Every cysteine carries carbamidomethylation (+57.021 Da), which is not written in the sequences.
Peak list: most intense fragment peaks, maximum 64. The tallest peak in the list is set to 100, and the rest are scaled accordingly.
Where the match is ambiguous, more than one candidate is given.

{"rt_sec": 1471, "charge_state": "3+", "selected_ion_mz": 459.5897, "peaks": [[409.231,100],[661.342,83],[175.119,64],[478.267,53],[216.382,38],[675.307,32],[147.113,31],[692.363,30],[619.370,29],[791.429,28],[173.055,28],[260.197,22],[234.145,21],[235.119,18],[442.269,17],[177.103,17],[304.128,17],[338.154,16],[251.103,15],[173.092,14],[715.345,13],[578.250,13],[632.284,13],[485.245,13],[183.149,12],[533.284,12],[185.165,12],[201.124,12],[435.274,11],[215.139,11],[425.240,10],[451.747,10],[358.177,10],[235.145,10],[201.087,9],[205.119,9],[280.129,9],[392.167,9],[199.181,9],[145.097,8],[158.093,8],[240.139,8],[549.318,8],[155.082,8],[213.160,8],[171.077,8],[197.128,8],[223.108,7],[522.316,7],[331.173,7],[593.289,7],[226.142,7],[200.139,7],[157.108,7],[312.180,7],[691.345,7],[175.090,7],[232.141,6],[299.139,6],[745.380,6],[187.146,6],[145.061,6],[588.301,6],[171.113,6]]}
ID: (pyro)-QAPPRQPPLPHR (confidence 0.99)
Modified residues: cyclisation to pyroglutamate on the N-terminus | Chemical formula: C62H97N21O15 | Precursor mass error: -0.0 ppm | Bonds covered: 8 of 11 | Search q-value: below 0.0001 | Source protein: KH domain-containing, RNA-binding, signal transduction-associated protein 1 (KHDRBS1, Q29RQ2)
Assignments: 175.119 [y1]; 312.180 [y2]; 409.231 [y3]; 205.119 [y3^2+]; 522.316 [y4]; 619.370 [y5]; 549.318 [y9^2+]; 280.129 [b3]; 533.284 [b5]; 661.342 [b6]; 331.173 [b6^2+]; 157.108 [y1-H2O]; 158.093 [y1-NH3]; 155.082 [a2]
Likely interfering peptide: KVVDPFSK [z=2] - 147.113 [y1]; 234.145 [y2]; 442.269 [b4]; 478.267 [y4]; 593.289 [y5]; 692.363 [y6]; 791.429 [y7]

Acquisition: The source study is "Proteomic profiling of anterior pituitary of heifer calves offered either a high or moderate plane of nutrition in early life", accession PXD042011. Source organism: Bos taurus. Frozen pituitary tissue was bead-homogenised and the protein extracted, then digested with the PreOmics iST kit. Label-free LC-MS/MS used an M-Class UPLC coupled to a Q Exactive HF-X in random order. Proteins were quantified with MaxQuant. The digest was prepared with trypsin. For these spectra the fragmentation method was HCD.